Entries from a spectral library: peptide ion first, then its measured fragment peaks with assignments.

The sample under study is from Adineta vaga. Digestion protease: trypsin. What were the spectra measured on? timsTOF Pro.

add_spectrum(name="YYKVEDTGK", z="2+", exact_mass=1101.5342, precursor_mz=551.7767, peak_list=[(776.417,100,"y(7)"),(648.322,88,"y(6)"),(549.252,41,"y(5)"),(939.477,33,"y(8)"),(305.182,27,"y(3)"),(299.141,25,"a(2)"),(420.209,17,"y(4)"),(554.298,13,"b(4)"),(758.405,13,"y(7)-18"),(470.245,13,"y(8)^2"),(388.713,12,"y(7)^2"),(542.770,11,"precursor-18^2"),(597.325,11),(472.243,9,"int. KVED"),(531.244,9,"y(5)-18"),(573.289,9),(685.386,8),(855.423,8),(854.430,8),(668.364,8),(630.312,8,"y(6)-18"),(292.165,7,"int. YK"),(683.337,7,"b(5)"),(798.368,7,"b(6)"),(357.218,6),(380.199,6,"y(7)-17^2"),(480.249,5),(536.296,5),(635.306,5),(455.223,4),(496.754,4),(502.221,4),(679.319,4),(871.452,4),(272.171,4),(534.253,4),(327.133,4,"b(2)"),(753.423,4),(479.750,4),(678.324,4),(788.407,3),(411.244,3),(461.734,3,"y(8)-17^2"),(891.482,3),(956.438,3,"b(8)"),(346.124,3,"int. EDT"),(556.278,3),(946.434,3),(529.270,3),(484.202,3),(525.253,3),(408.196,3),(402.200,3,"y(4)-18"),(726.391,3),(529.291,3),(401.173,3),(371.696,3),(811.387,3),(428.280,3),(350.220,3),(474.244,3),(832.381,3),(614.354,2),(658.304,2)])
Certainty: secure

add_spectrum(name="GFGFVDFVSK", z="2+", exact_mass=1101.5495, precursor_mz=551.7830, peak_list=[(898.469,100,"y(8)"),(694.378,63,"y(6)"),(566.265,36),(595.314,34,"y(5)"),(480.284,22,"y(4)"),(900.465,22),(538.269,16),(841.443,15,"y(7)"),(637.336,12),(597.314,11),(696.379,9),(543.278,8,"precursor-17^2"),(588.247,8),(568.614,8),(520.256,8),(419.191,7,"int. GFVD"),(898.435,7),(605.277,7,"b(6)-18"),(627.283,6),(719.381,6),(363.181,6),(516.314,6),(735.879,6),(333.216,6,"y(3)"),(462.275,6,"y(4)-18"),(482.245,6),(535.268,6),(375.670,6),(473.240,6),(508.289,6),(529.779,6),(382.197,5),(358.180,5),(748.434,5),(679.334,5),(304.167,5,"int. GFV"),(635.294,5),(848.469,5),(636.046,5),(307.119,5),(544.387,5),(578.271,5),(863.494,5),(451.232,5),(539.680,5),(666.336,5),(880.472,5,"y(8)-18"),(317.151,5),(431.199,5),(931.482,5),(279.152,5),(470.727,4),(435.237,4),(1004.585,4),(592.342,4),(649.189,4),(423.294,4),(473.258,4),(886.425,4),(453.226,4),(662.348,4),(757.417,4),(435.202,4),(398.162,4)])
Certainty: secure

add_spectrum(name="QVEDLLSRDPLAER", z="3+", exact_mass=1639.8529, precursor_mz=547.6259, peak_list=[(541.957,100,"precursor-17^3"),(585.338,100,"y(5)"),(707.372,94,"y(12)^2"),(541.623,47,"precursor-18^3"),(642.850,39,"y(11)^2"),(528.795,37,"y(9)^2"),(472.253,30,"y(8)^2"),(757.408,22),(679.396,20),(714.860,17),(419.770,16),(455.180,15,"b(4)-17"),(698.367,14,"b(6)"),(926.477,14,"y(8)-17"),(682.348,13,"y(6)-18"),(700.362,12,"y(6)"),(457.291,12),(582.345,12),(535.619,11),(812.925,11),(488.280,10,"y(4)"),(715.373,10),(529.755,10),(714.355,9),(389.195,9),(756.909,9,"y(13)^2"),(540.263,9),(777.400,9),(475.224,9),(519.767,9,"b(9)-18^2"),(848.425,8),(995.548,8),(440.712,8),(302.169,8),(307.645,8),(225.120,8),(750.427,8),(519.235,7),(769.388,7),(294.187,7),(423.238,6),(726.377,6),(591.824,6),(756.893,6),(714.372,6),(880.472,6),(1040.520,6),(643.371,6),(567.279,6,"b(5)-18"),(1040.556,6),(520.259,6,"b(9)-17^2"),(703.849,6),(360.198,6),(379.212,6),(312.154,6),(814.479,6),(568.792,5),(242.148,5),(736.861,5),(812.416,5),(361.051,5),(468.155,5),(582.220,5),(926.645,5)])
Certainty: secure

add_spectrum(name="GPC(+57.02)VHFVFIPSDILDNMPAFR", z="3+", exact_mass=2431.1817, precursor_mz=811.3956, peak_list=[(1057.527,100,"b(9)"),(490.279,89,"y(4)"),(850.386,85,"y(7)"),(688.842,82,"y(12)^2 M+1"),(688.341,80,"y(12)^2"),(963.473,72,"y(8)"),(735.361,69,"y(6)"),(678.826,42,"b(12)^2"),(945.448,28,"y(8)-18"),(797.373,25,"b(7)"),(944.446,24,"b(8)"),(972.464,21),(621.317,19,"y(5)"),(791.901,16,"b(14)^2"),(300.120,15,"int. PSD"),(385.210,15),(529.267,14,"b(9)^2"),(472.726,14,"b(8)^2"),(551.242,14,"b(5)"),(526.288,14,"int. PSDIL"),(1046.541,13),(1376.676,10),(833.353,10,"y(7)-17"),(906.450,10,"b(16)^2"),(721.368,9),(641.315,9,"int. PSDILD"),(564.296,9),(1356.644,9,"b(12)"),(698.306,8,"b(6)"),(699.312,8),(605.294,8),(623.303,8),(492.279,7),(607.816,7),(743.324,7),(527.305,7),(971.961,7,"b(17)^2"),(515.270,7),(726.862,7),(413.205,7,"int. IPSD"),(518.299,7),(898.424,6),(1017.032,6),(744.883,6,"y(13)^2"),(670.318,6,"a(6)"),(887.914,6),(1045.564,6),(805.730,6,"precursor-17^3"),(835.354,5),(1030.534,5),(622.781,5),(779.410,5),(1046.043,5),(621.810,5),(1375.669,5,"y(12)"),(925.462,5),(737.891,5),(431.225,5),(1129.527,5,"b(20)^2"),(813.027,5),(1056.504,5),(737.158,5),(1131.063,5,"y(19)-17^2"),(806.371,5)])
Certainty: probable

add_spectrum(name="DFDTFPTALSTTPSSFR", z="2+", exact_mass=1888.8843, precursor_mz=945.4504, peak_list=[(1264.654,100,"y(12)"),(608.237,98,"b(5)-18"),(882.430,95,"y(8)"),(632.831,87,"y(12)^2"),(479.178,79,"b(4)"),(461.169,74,"b(4)-18"),(593.304,67,"y(5)"),(626.245,61,"b(5)"),(795.398,34,"y(7)"),(694.350,31,"y(6)"),(995.516,30,"y(9)"),(947.960,27),(706.865,25),(598.252,25,"a(5)"),(1066.552,16,"y(10)"),(563.212,16),(378.130,16,"b(3)"),(706.364,13,"y(13)^2"),(936.448,13,"precursor-18^2"),(580.246,12),(895.392,11,"b(8)"),(1167.605,11,"y(11)"),(780.351,10),(1009.462,10),(451.180,10,"a(4)"),(814.901,9),(582.227,9),(235.110,9,"a(2)"),(624.328,8),(947.421,8),(878.372,8),(877.385,8),(389.145,8),(1008.472,8,"b(9)"),(765.317,8),(762.301,7),(896.375,7),(263.102,7,"b(2)"),(797.377,7),(654.343,6),(433.170,6),(633.825,6),(576.228,6),(1095.495,6,"b(10)"),(647.266,6),(683.652,6),(512.288,6),(890.431,6),(541.340,6),(383.231,6,"int. PTAL"),(929.470,6),(731.845,6),(991.464,6),(435.154,6),(697.362,6,"y(13)-18^2"),(581.228,6),(611.237,6),(688.342,6),(723.299,6,"b(6)"),(923.486,6),(938.971,5),(846.409,5),(1306.099,5),(926.422,5)])
Certainty: secure